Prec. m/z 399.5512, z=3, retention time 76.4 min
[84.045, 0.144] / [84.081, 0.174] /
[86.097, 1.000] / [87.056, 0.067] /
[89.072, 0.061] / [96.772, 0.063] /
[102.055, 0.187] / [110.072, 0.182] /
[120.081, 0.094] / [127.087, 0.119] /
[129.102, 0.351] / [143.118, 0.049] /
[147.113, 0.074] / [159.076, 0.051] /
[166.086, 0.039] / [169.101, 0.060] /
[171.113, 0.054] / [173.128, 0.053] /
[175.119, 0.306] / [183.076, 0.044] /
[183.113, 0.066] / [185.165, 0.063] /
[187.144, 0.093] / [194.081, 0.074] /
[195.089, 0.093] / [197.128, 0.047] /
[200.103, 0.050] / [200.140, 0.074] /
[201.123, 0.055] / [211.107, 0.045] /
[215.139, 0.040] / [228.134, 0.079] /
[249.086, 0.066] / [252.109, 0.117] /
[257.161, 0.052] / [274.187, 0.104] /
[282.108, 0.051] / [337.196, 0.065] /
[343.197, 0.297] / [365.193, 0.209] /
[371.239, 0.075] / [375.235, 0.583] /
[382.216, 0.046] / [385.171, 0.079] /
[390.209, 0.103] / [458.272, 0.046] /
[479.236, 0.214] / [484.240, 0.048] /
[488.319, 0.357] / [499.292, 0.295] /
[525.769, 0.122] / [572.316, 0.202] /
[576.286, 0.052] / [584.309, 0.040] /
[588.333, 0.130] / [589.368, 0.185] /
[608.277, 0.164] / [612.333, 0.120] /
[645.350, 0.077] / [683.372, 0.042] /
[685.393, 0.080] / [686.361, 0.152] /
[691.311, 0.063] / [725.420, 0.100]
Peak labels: Imm-E-H2O 84.045, Imm-L/I 86.097, Imm-N 87.056, Imm-E 102.055, Imm-H 110.072, internal GL-CO 143.118, internal GL 171.113, internal TV-CO 173.128, y1 175.119, internal TV-H2O 183.113, internal TI-CO 187.144, b2 195.089, internal TI-H2O 197.128, internal LN-CO 200.140, internal TV 201.123, internal TI 215.139, internal LN 228.134, b3 252.109, y2-NH3 257.161, y2 274.187, a4 337.196, b4 365.193, y3 375.235, b5 479.236, y4 488.319, y5 589.368, b6 608.277, b7-H2O 691.311
Peptide call: HGGLNETITVR
Match probability: 0.99
Not ruled out: nothing close
Molecular formula: C50H85N17O17
Error: +0.7 ppm
Intensity explained: 57%
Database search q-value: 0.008
Measured neutral mass: 1195.632 Da
Residues whose order the peaks leave open: H1-G2

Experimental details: The protein sample was treated with trypsin for digestion. Acquisition details: instrument Q Exactive, fragmentation HCD.